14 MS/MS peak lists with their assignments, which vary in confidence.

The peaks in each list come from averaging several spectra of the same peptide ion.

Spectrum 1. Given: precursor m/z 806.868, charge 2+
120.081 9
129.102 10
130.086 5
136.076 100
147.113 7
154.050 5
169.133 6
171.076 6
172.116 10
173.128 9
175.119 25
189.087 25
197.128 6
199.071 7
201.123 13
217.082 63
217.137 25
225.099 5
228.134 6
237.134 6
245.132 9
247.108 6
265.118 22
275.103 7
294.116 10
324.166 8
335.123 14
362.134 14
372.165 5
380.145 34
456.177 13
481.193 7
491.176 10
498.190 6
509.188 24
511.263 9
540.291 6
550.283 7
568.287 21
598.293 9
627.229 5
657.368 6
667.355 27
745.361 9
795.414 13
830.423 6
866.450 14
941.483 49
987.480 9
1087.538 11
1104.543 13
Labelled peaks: Imm-F 120.081; Imm-Y 136.076; int(PV-CO) 169.133; a2 189.087; int(PV) 197.128; b2-H2O 199.071; b2 217.082; int(SH) 225.099; int(VQ) 228.134; int(HV) 237.134; int(SHV) 324.166; b3-H2O 362.134; int(FSH) 372.165; b3 380.145; int(YEY) 456.177; a4 481.193; b4-H2O 491.176; b4 509.188; y5 511.263; int(PVFSH) 568.287; y6 598.293; int(PVFSHV) 667.355; y7 745.361; y9 941.483; y10 1104.543
Ranking:
* SEYEYPVFSHVQAG [confident, 99%]

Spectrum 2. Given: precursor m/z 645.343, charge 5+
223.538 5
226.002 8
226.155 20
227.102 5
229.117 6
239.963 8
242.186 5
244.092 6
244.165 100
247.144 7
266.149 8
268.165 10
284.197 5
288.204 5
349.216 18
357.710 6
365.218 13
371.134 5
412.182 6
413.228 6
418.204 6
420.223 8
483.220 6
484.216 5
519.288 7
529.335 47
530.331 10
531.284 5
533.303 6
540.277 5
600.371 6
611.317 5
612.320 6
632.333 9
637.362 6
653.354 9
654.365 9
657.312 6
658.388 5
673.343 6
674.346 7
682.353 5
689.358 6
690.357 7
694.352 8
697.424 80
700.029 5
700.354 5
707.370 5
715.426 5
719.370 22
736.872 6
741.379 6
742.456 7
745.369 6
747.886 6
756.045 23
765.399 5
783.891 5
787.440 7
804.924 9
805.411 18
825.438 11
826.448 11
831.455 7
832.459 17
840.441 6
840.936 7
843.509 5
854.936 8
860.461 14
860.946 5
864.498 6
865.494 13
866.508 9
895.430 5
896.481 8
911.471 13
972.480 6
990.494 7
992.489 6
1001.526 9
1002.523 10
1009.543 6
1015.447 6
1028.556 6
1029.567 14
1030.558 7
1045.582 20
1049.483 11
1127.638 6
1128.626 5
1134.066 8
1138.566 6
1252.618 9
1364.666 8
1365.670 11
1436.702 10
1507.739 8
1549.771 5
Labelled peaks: int(PAP) 266.149; int(APV) 268.165; y7 2+ 349.216; int(PAPV) 365.218; y5 529.335; y5 iso1 530.331; y6 600.371; y19 3+ 654.365; b18 3+ 694.352; y7 697.424; b12 2+ 736.872; b20 3+ 756.045; b13 2+ 805.411; b14 2+ 854.936; b15 2+ 911.471; b8 1049.483
Ranking:
* RYQLQMNDGRPLHVISGDQGFLPAPVSVK [probable, 90%]

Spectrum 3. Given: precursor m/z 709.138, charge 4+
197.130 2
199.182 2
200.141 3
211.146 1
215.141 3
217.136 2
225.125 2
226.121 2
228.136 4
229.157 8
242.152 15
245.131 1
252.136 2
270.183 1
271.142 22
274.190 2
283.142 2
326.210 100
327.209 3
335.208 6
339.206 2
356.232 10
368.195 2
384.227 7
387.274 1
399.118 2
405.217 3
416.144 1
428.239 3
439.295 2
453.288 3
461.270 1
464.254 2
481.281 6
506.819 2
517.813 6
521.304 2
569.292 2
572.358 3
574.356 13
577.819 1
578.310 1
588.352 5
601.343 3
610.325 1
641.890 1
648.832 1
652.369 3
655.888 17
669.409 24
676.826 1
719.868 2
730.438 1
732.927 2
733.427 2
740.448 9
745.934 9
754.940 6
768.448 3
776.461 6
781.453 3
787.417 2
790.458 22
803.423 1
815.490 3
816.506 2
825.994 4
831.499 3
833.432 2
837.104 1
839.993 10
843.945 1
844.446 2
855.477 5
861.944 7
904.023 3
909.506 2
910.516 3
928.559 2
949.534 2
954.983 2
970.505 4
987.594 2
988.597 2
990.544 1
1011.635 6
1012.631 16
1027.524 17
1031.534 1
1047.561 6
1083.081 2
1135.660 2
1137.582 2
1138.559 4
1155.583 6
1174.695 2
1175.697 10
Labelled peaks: int(APG) 226.121; y2 274.190; int(PGQ) 283.142; y6 2+ 335.208; y3 387.274; int(QGDD) 416.144; b3 428.239; b8 2+ 461.270; b9 2+ 517.813; y11-H2O 2+ 569.292; y5 572.358; b10 2+ 574.356; b11 2+ 655.888; y6 669.409; y7 740.448; b13-H2O 2+ 745.934; b13 2+ 754.940; b14-H2O 2+ 781.453; b14 2+ 790.458; b15 2+ 839.993; y8 855.477; b16 2+ 904.023; y9 970.505; y10 1027.524; b19 2+ 1047.561; b20 2+ 1083.081; y11-H2O 1137.582; y11-NH3 1138.559; y11 1155.583
Ranking:
* RRDPSLPVIIYPTAVQGDDAPGQIVR [confident, 99%]

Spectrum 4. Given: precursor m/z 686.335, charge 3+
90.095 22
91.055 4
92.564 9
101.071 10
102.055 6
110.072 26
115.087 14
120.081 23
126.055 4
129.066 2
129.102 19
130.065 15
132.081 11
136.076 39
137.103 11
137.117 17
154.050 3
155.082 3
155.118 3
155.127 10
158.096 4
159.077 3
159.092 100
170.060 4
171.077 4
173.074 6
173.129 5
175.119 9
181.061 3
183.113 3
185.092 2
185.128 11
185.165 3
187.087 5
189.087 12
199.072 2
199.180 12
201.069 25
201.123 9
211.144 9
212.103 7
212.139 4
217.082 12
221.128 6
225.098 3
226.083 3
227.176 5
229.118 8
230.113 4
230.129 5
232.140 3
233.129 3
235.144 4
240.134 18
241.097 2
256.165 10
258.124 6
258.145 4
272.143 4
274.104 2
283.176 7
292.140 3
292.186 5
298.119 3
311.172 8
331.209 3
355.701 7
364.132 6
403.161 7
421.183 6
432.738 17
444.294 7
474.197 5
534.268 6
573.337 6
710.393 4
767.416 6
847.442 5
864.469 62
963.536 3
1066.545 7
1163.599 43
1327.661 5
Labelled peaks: int(AG-CO) 101.071; Imm-E 102.055; Imm-H 110.072; int(AG) 129.066; Imm-Y 136.076; int(PG) 155.082; int(GT) 159.077; Imm-W 159.092; int(PC-CO) 173.074; int(TV-CO) 173.129; y1 175.119; int(TV-H2O) 183.113; a2 189.087; b2-H2O 199.072; int(PC) 201.069; int(TV) 201.123; int(AGT-H2O) 212.103; b2 217.082; int(AGT) 230.113; int(WA-CO) 230.129; y2 232.140; int(GTV-H2O) 240.134; int(WA) 258.124; int(GTV) 258.145; int(PGH) 292.140; y3 331.209; y6 2+ 355.701; int(YPC) 364.132; b3 403.161; int(PGHE) 421.183; y8 2+ 432.738; y4 444.294; b4 474.197; int(PGHEI) 534.268; y5 573.337; y6 710.393; y7 767.416; y8-NH3 847.442; y8 864.469; y9 963.536; y10 1066.545; y11 1163.599
Ranking:
* SEWAGTVYPCVPGHEIVGR [confident, 99%]

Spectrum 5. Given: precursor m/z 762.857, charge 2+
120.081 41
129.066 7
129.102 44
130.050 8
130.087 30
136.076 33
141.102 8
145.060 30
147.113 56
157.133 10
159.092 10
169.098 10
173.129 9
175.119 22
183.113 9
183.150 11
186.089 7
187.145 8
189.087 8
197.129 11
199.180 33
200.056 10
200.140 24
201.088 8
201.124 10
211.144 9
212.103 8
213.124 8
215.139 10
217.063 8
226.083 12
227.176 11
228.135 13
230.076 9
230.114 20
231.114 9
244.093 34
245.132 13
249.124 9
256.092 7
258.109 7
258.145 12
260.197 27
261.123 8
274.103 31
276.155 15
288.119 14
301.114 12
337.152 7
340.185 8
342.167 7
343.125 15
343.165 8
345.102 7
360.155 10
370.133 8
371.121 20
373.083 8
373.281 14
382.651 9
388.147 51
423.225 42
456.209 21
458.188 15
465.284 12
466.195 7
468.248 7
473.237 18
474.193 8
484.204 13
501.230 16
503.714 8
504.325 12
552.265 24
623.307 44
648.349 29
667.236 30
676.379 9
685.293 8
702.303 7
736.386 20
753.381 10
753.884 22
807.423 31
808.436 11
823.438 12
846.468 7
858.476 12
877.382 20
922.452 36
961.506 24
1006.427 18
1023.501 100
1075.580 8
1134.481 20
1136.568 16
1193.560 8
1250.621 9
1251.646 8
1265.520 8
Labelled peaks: Imm-F 120.081; y1-H2O 129.102; y1-NH3 130.087; b2 145.060; y1 147.113; b3-H2O 256.092; y2-H2O 258.145; b3 274.103; y2 276.155; int(TDA) 288.119; b4-H2O 371.121; y3 423.225; b5-H2O 484.204; y4 552.265; y5 623.307; y6 736.386; y7 807.423; y7 iso1 808.436; y8 922.452; y9 1023.501; y10 1136.568
Ranking:
* SGEN(deam)ITDAIAEFEK [confident, 99%]

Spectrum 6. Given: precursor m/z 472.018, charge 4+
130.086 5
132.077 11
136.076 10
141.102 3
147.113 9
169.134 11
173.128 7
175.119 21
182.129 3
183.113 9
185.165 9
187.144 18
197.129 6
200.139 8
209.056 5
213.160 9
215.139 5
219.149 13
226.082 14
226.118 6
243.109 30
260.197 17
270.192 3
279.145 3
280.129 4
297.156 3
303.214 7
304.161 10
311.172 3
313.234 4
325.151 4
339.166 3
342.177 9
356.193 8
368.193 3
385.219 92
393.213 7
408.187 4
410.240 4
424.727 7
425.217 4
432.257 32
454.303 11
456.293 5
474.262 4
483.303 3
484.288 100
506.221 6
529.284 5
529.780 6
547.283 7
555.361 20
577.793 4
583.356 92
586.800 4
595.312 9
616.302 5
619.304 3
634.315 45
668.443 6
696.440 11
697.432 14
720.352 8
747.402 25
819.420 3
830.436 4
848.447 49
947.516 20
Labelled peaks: y1-NH3 130.086; y1 147.113; int(VI-CO) 185.165; int(TI-CO) 187.144; int(TI-H2O) 197.129; int(VI) 213.160; int(TI) 215.139; int(NQ) 243.109; b2 270.192; y2 303.214; int(NQV) 342.177; int(INQ) 356.193; b3-NH3 368.193; b3 385.219; y7 2+ 424.727; y3 432.257; a4 456.293; y8 2+ 474.262; b4 484.288; y9-NH3 2+ 529.780; y4 547.283; a5 555.361; b5 583.356; y10-NH3 2+ 586.800; y10 2+ 595.312; y5-H2O 616.302; y5 634.315; a6 668.443; b6 696.440; y6 747.402; y7-H2O 830.436; y7 848.447; y8 947.516
Ranking:
* RIDVVINQVTISDERK [confident, 99%]

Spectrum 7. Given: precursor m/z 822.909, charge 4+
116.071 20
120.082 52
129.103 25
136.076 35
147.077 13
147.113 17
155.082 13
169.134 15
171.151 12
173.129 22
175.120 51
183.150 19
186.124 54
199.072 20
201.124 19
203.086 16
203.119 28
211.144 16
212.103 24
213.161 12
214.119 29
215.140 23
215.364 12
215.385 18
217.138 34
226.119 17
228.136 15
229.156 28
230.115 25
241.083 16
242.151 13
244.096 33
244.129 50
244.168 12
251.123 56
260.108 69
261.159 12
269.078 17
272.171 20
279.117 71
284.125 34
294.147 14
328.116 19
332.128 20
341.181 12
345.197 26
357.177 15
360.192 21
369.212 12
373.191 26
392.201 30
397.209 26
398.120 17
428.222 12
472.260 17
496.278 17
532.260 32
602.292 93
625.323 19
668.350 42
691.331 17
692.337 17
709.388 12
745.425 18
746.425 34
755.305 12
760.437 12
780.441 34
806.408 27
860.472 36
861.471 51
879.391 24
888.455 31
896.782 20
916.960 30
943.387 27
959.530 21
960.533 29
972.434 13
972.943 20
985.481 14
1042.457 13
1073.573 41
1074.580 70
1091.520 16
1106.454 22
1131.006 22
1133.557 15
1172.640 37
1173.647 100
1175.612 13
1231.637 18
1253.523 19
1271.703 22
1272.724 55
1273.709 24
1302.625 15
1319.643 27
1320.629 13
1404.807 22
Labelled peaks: Imm-F 120.082; Imm-Y 136.076; y1 175.120; y5 602.292; b6 760.437; b7 861.471; y15 2+ 888.455; y16 2+ 916.960; y17 2+ 985.481; b9 1091.520; b11-NH3 1302.625; b11 1319.643; b11 iso1 1320.629
Ranking:
* RIETLFTN(deam)DLDHGPYISETLRVDPTNDR [probable, 90%]

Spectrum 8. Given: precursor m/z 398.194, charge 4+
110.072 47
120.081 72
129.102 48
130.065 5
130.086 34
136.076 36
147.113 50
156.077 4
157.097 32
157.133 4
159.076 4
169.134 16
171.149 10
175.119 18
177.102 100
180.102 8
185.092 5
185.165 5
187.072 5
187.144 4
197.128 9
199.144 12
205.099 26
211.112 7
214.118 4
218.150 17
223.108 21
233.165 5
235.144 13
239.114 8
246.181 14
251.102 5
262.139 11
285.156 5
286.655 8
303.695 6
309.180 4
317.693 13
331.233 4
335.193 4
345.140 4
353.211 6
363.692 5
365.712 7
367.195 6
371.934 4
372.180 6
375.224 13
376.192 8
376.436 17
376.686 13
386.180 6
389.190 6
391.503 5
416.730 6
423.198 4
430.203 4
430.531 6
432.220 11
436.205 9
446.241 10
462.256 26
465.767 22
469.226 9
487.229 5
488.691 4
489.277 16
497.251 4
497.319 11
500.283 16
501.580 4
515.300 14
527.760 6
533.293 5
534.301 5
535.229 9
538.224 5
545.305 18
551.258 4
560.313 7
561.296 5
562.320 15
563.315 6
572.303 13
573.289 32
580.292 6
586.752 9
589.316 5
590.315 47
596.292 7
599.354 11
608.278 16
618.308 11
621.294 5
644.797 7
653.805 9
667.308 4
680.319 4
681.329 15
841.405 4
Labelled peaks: Imm-H 110.072; y1-H2O 129.102; y1-NH3 130.086; y1 147.113; a2 157.097; b2 185.092; y2 218.150; y3 331.233; y6 2+ 363.692; int(EEI) 372.180; y13 4+ 376.436; y13 4+ iso1 376.686; y11 3+ 436.205; y12 3+ 469.226; y13 3+ 501.580; y9 2+ 527.760; y5 589.316; y10 2+ 596.292; y11-H2O 2+ 644.797; y11 2+ 653.805; y7 841.405
Ranking:
* SPVN(deam)HNVDHEEIAK [probable, 95%]
* SPVNHN(deam)VDHEEIAK [unlikely, 5%]

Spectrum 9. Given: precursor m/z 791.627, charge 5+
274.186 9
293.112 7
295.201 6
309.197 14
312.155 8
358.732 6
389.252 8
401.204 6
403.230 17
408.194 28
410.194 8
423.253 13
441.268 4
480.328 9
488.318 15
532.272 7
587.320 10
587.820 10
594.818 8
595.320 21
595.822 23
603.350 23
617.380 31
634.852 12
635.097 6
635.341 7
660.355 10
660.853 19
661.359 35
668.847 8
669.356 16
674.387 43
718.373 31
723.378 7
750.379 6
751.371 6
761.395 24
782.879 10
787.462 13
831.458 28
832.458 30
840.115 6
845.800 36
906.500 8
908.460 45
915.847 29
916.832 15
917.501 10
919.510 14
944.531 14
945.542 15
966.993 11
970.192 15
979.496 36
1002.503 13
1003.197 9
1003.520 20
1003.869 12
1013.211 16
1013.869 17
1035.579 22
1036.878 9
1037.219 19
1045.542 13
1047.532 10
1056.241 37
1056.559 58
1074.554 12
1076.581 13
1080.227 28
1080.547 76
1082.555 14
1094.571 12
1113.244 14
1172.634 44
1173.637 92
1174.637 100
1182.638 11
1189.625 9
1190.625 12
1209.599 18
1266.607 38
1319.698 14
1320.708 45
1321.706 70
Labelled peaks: b5 2+ 309.197; b6 2+ 358.732; y3 389.252; b7 2+ 423.253; b4 480.328; y4 488.318; y10-H2O 2+ 595.822; y5 603.350; b5 617.380; y11 2+ 661.359; y6 674.387; y31 5+ 718.373; y7 787.462; b16 2+ 919.510; y16 2+ 966.993; y17 2+ 1002.503; y26 3+ 1003.520; y26 3+ iso1 1003.869; y27 3+ 1037.219; y9 1045.542; b27 3+ 1056.559; y28 3+ 1080.227; y28 3+ iso1 1080.547; y19 2+ 1094.571; y29 3+ 1113.244; y10-H2O 1190.625; y23-H2O 2+ 1320.708; y11 1321.706
Ranking:
* RPLLHVETPPREVLEALANERN(deam)PLYEEIADVTIR [possible, 45%]
* RPLLHVETPPREVLEALAN(deam)ERNPLYEEIADVTIR [possible, 40%]

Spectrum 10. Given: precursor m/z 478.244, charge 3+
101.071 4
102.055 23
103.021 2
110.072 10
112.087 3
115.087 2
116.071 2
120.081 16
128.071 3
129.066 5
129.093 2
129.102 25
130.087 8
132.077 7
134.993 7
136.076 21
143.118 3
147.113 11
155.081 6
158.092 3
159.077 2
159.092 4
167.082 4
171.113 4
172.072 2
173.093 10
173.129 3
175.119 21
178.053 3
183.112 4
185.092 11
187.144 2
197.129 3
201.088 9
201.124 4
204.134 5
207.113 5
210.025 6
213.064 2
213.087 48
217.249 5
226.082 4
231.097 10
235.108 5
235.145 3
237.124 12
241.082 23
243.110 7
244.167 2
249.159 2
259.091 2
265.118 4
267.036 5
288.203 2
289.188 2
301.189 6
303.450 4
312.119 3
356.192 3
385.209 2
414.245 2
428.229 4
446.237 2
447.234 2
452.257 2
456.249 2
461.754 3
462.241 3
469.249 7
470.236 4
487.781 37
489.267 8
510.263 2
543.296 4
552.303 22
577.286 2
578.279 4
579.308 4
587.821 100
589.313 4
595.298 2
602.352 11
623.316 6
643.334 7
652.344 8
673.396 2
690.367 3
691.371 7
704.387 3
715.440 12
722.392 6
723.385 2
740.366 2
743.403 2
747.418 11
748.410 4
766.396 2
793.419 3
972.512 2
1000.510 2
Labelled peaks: a1 102.055; Imm-R-NH3 112.087; Imm-F 120.081; y1-NH3 158.092; int(EA-CO) 173.093; y1 175.119; int(EA) 201.088; a2 231.097; b2-H2O 241.082; b2 259.091; y2 288.203; b3-H2O 312.119; int(AEAR) 428.229; int(RPTN) 469.249; y8 2+ 487.781; y9-H2O 2+ 543.296; y9 2+ 552.303; y10-NH3 2+ 579.308; y10 2+ 587.821; y11-H2O 2+ 643.334; y11 2+ 652.344; y6 747.418; y6 iso1 748.410
Ranking:
* (ac)-SEAEARPTNFIR [confident, 99%]

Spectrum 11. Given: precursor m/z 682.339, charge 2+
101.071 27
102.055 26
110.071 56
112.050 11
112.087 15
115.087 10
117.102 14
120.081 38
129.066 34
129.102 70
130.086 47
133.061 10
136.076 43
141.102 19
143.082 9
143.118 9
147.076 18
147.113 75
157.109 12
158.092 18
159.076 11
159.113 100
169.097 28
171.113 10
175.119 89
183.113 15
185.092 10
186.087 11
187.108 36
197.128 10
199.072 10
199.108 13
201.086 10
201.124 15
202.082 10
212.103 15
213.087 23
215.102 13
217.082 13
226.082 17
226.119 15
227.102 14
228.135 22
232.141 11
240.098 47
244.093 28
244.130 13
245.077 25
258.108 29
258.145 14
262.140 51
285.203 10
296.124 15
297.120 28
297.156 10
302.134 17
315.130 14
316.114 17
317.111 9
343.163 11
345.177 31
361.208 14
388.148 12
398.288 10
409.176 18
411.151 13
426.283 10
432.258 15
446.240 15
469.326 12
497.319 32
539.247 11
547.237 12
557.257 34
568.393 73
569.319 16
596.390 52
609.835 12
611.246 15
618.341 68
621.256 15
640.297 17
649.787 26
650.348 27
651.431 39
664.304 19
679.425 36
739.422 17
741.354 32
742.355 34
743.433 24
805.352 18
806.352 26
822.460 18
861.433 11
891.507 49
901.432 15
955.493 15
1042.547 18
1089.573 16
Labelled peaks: Imm-R-NH3 112.087; y1-H2O 129.102; y1-NH3 130.086; y1 147.113; y2-H2O 244.130; y2 262.140; a3 285.203; y3-CH4SO 345.177; a4 398.288; y3 409.176; b4 426.283; a5 469.326; b5 497.319; y5-CH4SO 557.257; a6 568.393; b6 596.390; y5 621.256; p-CH4SO 2+ 650.348; b7-CH4SO 679.425; b8-H2O 822.460; b9-CH4SO 891.507
Ranking:
* RGVLAVM(ox)PDM(ox)DK [confident, 99%]

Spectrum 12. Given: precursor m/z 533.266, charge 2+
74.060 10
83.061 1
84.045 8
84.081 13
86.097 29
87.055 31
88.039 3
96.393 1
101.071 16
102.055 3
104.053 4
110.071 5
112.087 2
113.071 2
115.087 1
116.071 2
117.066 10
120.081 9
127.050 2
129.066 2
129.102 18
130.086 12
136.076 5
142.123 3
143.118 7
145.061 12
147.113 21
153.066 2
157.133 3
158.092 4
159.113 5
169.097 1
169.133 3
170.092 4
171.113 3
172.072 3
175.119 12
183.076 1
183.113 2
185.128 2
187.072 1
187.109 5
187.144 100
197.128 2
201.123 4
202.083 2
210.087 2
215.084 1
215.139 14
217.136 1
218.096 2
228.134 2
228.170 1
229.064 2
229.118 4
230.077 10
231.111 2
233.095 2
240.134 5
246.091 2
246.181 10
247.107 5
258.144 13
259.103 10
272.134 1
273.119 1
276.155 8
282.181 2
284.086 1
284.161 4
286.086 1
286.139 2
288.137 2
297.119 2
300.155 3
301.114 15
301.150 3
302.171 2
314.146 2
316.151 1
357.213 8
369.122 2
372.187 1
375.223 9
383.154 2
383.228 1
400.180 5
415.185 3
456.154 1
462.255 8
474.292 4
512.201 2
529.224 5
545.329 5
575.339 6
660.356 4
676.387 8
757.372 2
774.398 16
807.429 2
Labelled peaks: Imm-T 74.060; Imm-E-H2O 84.045; Imm-K-NH3 84.081; Imm-L/I 86.097; Imm-N 87.055; Imm-E 102.055; Imm-M 104.053; a2 117.066; b2-H2O 127.050; y1-H2O 129.102; y1-NH3 130.086; b2 145.061; y1 147.113; a3 231.111; y2-H2O 258.144; b3 259.103; y2 276.155; int(TLS-H2O) 284.161; int(TLS) 302.171; int(SVE) 316.151; y3-H2O 357.213; y3 375.223; y4 462.255; y5 575.339; y6 676.387; y7 807.429
Ranking:
* SGNMTLSVEK [confident, 99%]

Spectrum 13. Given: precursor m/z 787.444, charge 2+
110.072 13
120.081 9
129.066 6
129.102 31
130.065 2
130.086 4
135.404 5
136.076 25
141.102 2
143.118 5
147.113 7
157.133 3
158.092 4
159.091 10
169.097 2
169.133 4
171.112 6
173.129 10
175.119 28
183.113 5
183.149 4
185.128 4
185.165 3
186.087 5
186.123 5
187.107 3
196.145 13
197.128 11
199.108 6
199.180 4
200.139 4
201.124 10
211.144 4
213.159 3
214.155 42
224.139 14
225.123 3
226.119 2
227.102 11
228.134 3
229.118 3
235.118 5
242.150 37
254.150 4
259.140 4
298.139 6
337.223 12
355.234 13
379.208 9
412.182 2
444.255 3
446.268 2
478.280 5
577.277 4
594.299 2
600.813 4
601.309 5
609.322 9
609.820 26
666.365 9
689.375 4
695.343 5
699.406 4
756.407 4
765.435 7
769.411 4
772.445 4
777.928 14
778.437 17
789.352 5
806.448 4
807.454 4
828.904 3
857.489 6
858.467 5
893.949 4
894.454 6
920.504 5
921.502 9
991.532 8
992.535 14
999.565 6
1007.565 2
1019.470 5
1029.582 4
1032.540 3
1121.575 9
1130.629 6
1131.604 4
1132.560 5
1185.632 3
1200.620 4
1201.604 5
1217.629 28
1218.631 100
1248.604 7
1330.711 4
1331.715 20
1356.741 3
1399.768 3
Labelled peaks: y1-NH3 158.092; Imm-W 159.091; a2 173.129; y1 175.119; b2-H2O 183.113; b2 201.124; y2-NH3 259.140; b4 444.255; y5 689.375; b7-NH3 769.411; p-H2O 2+ 778.437; b9 999.565; y8 1029.582; y9 1130.629; b10 1185.632; y11-NH3 1356.741; b12 1399.768
Ranking:
* SLSRTQIVNWLTR [probable, 90%]

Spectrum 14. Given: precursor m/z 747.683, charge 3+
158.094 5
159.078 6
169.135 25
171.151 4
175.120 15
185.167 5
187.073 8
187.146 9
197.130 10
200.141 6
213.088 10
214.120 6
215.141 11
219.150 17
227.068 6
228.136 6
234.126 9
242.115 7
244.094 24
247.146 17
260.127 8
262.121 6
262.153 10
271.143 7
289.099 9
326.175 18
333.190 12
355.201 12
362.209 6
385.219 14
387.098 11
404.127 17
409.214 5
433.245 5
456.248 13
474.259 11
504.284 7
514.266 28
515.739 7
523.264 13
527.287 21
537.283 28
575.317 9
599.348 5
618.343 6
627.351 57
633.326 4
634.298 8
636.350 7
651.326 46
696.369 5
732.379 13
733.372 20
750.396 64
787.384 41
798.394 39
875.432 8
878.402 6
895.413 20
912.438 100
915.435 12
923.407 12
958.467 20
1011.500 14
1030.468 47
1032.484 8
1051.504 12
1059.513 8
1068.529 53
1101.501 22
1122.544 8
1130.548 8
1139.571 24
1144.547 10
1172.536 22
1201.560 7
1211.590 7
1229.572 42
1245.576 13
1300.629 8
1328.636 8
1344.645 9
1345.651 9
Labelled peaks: y1-NH3 158.094; int(AS) 159.078; y1 175.120; int(DA) 187.073; int(AGV) 228.136; int(FN-CO) 234.126; int(QD) 244.094; int(FN) 262.121; y2 262.153; int(C(cam)Q) 289.099; y3 333.190; b3 385.219; int(C(cam)QD) 404.127; b4 514.266; b8 2+ 515.739; y5 537.283; a5 599.348; b5 627.351; y6-NH3 634.298; y6 651.326; b6 787.384; y7 798.394; y8-H2O 895.413; b7 915.435; b8 1030.468; y10-H2O 1051.504; b9 1101.501; y11-H2O 1122.544; a10 1144.547; b10 1172.536; a11 1201.560; y12 1211.590; b11 1229.572; a12 1300.629; b12 1328.636
Ranking:
* RLDELC(cam)QDAAGVN(deam)FNGFASR [confident, 99%]

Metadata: Source species: Escherichia coli. Tandem mass spectra were obtained by HCD.